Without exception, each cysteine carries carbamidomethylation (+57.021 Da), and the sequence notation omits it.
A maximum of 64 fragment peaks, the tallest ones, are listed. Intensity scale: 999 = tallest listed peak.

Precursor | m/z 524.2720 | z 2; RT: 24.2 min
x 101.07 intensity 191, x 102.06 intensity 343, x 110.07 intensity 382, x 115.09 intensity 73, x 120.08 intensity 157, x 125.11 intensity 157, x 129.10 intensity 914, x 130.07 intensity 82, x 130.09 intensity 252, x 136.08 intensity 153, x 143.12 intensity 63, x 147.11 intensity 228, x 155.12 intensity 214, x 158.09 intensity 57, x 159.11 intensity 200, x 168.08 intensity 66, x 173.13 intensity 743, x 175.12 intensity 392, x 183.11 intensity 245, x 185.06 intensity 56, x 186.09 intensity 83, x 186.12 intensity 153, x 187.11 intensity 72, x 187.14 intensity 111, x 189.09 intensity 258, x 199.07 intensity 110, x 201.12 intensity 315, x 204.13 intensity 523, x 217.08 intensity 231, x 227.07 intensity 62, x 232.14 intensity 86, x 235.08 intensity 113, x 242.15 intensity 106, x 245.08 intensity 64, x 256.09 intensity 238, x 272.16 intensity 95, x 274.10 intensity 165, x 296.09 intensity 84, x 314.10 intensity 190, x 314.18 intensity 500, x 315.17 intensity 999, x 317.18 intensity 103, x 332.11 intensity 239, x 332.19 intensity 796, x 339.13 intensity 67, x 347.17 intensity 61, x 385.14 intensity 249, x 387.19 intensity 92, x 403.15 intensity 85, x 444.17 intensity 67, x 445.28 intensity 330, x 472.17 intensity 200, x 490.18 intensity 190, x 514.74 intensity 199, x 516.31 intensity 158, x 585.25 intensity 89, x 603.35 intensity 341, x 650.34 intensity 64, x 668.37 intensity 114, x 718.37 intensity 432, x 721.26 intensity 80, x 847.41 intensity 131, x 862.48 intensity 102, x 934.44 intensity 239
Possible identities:
- LSEDSALQGK (weak)
- LSEDSAIQGK (weak)
The sequence fits with Ile and with Leu.
Peak identities (best match): 315.17 (y3-NH3) | 129.10 (y1-H2O) | 332.19 (y3) | 173.13 (a2) | 204.13 (y2) | 314.18 (y3-H2O) | 718.37 (y7) | 102.06 (imm(E)) | 603.35 (y6) | 445.28 (y4) | 201.12 (b2) | 189.09 (int. SE-CO) | 130.09 (y1-NH3) | 183.11 (b2-H2O) | 332.11 (int. SED) | 934.44 (y9) | 256.09 (int. DSA-H2O) | 217.08 (int. SE) | 147.11 (y1) | 101.07 (imm(Q)) | 314.10 (int. SED-H2O) | 274.10 (int. DSA) | 516.31 (y5) | 186.12 (y2-H2O) | 847.41 (y8) | 199.07 (int. SE-H2O) | 242.15 (int. LQ) | 272.16 (int. SAL) | 387.19 (int. DSAL) | 585.25 (b6-H2O) | 403.15 (int. EDSA) | 186.09 (int. QG) | 187.11 (y2-NH3) | 245.08 (int. ED) | 227.07 (int. ED-H2O) | 158.09 (int. QG-CO)

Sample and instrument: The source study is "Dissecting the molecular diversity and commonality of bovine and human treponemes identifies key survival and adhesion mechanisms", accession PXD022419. The protein sample was treated with trypsin for digestion. Spectra were acquired on Q Exactive.